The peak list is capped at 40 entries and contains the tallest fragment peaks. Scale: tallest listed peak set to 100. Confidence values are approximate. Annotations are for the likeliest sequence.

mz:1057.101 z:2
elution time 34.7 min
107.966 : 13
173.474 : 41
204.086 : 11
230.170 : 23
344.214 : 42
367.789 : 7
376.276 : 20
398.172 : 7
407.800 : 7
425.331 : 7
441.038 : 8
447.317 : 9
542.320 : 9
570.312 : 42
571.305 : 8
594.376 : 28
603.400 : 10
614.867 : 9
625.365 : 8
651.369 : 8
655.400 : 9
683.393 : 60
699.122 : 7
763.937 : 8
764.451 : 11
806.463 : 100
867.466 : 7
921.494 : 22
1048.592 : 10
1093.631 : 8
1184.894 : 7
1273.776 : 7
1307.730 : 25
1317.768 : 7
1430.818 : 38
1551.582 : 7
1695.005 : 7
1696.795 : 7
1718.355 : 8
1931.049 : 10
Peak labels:
376.276: y1
447.317: y2
594.376: y3
806.463: y5
921.494: y6
1430.818: y11
344.214: b1
570.312: b3
683.393: b4
867.466: b6
1093.631: b8
1307.730: b10
614.867: y9-H2O 2+
763.937: y12-NH3 2+
542.320: a3
655.400: a4
1048.592: prec-NH3 2+
230.170: cleaved tag
Best candidate: (tmt)-NPELPSLLVDPDFAK(tmt)
Match confidence: almost certain
Alternatives: none close
Modifications: a TMT 6/10/11-plex tag on the N-terminus and a TMT 6/10/11-plex tag on K15 | Theoretical neutral mass: 2112.1873 Da | Backbone bonds with an ion: 10 of 14 | Order not shown by the fragments: P2-E3, P5-S6, P11-D12

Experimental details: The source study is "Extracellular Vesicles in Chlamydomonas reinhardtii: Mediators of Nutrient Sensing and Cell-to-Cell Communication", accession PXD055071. Sample source (organism): Chlamydomonas reinhardtii. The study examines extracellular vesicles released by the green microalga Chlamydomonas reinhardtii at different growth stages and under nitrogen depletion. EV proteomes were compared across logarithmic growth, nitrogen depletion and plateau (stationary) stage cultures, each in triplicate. For digestion, trypsin was used. Acquisition: HCD on Orbitrap Fusion.